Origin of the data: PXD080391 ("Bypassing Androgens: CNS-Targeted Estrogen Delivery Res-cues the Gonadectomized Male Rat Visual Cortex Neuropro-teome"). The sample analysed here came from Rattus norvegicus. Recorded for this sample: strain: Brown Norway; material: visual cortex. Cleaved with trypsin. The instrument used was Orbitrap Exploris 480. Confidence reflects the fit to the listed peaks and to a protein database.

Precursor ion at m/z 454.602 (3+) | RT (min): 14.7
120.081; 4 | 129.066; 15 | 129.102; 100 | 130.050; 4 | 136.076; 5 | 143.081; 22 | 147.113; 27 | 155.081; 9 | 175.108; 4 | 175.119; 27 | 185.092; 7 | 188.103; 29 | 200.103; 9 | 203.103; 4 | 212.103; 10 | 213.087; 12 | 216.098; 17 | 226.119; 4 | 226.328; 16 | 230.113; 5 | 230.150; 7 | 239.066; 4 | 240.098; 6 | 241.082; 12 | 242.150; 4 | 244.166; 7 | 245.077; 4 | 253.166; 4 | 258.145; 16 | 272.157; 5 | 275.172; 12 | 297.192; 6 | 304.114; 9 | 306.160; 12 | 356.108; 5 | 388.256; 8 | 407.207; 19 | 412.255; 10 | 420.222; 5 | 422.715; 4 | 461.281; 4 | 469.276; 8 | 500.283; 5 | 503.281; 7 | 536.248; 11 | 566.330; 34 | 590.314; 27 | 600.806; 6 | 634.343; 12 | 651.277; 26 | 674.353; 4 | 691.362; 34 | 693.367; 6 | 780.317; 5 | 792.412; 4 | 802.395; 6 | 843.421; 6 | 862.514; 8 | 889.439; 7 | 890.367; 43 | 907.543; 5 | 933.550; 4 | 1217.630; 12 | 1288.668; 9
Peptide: AQTKAPAKPGPPAK (confidence 0.90)
Mods: none
Molecular formula: C61H104N18O17
Calculated monoisotopic mass: 1360.7827 Da
Explained intensity: 27%
Backbone bonds with an ion: 7 of 13
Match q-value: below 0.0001
From protein: Nucleolar and coiled-body phosphoprotein 1 (Nolc1, P41777)
Location: 201-214
Species: Rattus norvegicus
Measured neutral mass: 1360.784 Da
Residues whose order the peaks leave open: A1-Q2, T3-K4, P6-K8, P11-A13
Matched peaks: 129.102 -> y1-H2O, 147.113 -> y1, 200.103 -> b2, 297.192 -> y3-H2O, 412.255 -> y4, 469.276 -> y5, 500.283 -> b5, 566.330 -> y6, 862.514 -> y9, 933.550 -> y10
Likely interfering peptide: NTTSDLQK/2 at m/z 453.73, with 216.098 -> b2, 275.172 -> y2, 388.256 -> y3, 503.281 -> y4, 590.314 -> y5, 691.362 -> y6, 792.412 -> y7